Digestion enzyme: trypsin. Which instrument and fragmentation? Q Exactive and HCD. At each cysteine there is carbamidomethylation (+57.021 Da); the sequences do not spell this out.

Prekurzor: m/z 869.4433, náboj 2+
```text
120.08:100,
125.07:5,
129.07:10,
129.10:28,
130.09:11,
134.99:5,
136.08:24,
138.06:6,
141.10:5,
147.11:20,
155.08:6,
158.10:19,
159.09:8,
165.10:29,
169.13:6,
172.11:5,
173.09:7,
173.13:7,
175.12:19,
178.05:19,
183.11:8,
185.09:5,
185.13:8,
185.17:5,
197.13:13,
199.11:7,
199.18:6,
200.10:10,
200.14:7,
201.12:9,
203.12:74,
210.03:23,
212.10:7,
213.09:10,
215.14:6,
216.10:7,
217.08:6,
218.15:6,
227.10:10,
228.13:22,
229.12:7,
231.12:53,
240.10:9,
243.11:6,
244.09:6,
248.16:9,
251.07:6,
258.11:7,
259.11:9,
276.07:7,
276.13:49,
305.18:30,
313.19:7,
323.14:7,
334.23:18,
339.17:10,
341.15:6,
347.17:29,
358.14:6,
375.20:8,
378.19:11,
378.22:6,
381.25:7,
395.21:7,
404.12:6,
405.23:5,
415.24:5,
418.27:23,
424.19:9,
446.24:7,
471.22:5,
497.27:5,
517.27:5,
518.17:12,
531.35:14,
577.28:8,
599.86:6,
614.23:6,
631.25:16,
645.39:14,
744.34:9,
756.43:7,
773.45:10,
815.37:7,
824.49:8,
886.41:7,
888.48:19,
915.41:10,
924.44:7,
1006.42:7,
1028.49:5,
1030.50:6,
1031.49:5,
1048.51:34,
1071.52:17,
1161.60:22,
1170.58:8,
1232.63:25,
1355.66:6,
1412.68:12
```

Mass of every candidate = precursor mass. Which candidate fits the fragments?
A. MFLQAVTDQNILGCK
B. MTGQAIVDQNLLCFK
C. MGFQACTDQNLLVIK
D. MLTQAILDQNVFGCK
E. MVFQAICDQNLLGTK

E, that is, MVFQAICDQNLLGTK.

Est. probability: 99%
Peak labels:
120.08	imm F
129.10	y1-H2O
130.09	y1-NH3
147.11	y1
203.12	a2
231.12	b2
248.16	y2
305.18	y3
313.19	int(QAI)
347.17	int(FQA)
358.14	int(DQN)
375.20	int(VFQ)
378.19	b3
378.22	y7-H2O++
404.12	int(CDQ)
418.27	y4
446.24	int(VFQA)
471.22	int(DQNL)
518.17	int(CDQN)
531.35	y5
577.28	b5
645.39	y6
756.43	y7-NH3
773.45	y7
888.48	y8
1030.50	y9-H2O
1031.49	y9-NH3
1048.51	y9
1161.60	y10
1232.63	y11